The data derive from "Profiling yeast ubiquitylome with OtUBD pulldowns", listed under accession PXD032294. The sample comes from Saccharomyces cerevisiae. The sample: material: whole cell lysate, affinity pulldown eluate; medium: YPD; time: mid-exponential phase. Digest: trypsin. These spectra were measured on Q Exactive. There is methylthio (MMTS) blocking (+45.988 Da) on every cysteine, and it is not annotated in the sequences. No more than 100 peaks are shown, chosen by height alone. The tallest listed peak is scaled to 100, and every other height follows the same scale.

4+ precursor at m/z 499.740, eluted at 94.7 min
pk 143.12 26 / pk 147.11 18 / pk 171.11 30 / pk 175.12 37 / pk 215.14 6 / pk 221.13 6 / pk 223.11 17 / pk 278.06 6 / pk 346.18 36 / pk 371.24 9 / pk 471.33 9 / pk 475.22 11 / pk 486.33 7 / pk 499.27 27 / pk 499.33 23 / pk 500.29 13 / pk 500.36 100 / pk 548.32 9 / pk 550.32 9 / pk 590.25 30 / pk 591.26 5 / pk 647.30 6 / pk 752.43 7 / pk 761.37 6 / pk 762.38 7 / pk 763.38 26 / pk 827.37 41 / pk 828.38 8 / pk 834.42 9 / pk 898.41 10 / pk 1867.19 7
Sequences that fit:
  SYKDYIHSGLELDEGNR [90%]
PTMs: none
Molecular formula: C86H130N24O31
Calculated mass: 1994.9334 Da
Matched intensity: 26%
Precursor neutral mass: 1994.931 Da
Order not fixed by the main ion series: S1-E11, G15-N16
Assigned peaks: y1 at 175.12, a2 at 223.11, y3 at 346.18, y4 at 475.22, y5 at 590.25, y5 iso1 at 591.26, b11^2 at 647.30